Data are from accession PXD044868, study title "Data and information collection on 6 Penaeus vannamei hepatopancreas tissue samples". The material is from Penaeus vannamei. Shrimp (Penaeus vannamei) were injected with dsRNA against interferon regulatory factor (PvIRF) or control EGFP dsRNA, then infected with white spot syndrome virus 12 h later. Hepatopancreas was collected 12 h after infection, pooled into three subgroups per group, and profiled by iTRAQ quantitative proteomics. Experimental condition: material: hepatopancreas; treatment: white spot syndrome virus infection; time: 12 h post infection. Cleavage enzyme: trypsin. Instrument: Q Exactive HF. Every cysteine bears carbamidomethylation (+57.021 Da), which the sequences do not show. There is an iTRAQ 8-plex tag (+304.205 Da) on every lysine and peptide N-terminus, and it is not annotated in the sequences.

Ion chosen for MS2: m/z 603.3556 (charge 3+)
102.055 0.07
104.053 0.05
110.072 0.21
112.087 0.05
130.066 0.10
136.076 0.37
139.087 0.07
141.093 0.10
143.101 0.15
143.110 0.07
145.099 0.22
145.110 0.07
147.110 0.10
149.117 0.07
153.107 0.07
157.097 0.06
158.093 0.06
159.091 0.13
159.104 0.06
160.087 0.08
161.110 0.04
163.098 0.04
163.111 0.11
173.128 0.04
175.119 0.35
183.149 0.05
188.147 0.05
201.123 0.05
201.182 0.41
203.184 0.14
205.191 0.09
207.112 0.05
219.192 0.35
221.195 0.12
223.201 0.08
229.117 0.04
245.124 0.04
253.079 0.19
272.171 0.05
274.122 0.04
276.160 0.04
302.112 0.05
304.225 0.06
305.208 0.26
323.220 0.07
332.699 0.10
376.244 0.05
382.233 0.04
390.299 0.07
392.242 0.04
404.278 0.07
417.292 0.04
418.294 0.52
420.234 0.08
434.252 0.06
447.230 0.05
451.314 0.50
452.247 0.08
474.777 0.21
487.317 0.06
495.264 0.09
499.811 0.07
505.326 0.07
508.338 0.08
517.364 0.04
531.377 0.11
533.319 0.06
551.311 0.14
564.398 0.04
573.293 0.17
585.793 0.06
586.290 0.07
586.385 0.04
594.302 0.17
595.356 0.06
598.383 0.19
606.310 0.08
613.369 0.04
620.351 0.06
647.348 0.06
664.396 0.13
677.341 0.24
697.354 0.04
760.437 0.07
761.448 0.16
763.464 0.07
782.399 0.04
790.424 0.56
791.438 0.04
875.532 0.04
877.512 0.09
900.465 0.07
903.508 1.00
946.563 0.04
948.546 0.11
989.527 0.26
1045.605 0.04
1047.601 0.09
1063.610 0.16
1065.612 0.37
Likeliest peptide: M[Oxidation]VLVNAVYFK
Conf.: 0.99
Competing matches: none in contention
Elemental formula: C71[13C]14H138N18[15N]2O20S
Calculated monoisotopic mass: 1807.0527 Da
Explained intensity: 19%
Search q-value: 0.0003
Order not fixed by the main ion series: none
Identified fragments: 451.314: y1, 598.383: y2, 761.448: y3, 1045.605: y6, 452.247: b1, 551.311: b2, 664.396: b3, 763.464: b4, 877.512: b5, 948.546: b6, 1047.601: b7, 487.317: b2-CH4SO, 104.053: immonium M, 136.076: immonium Y, 305.208: tag ion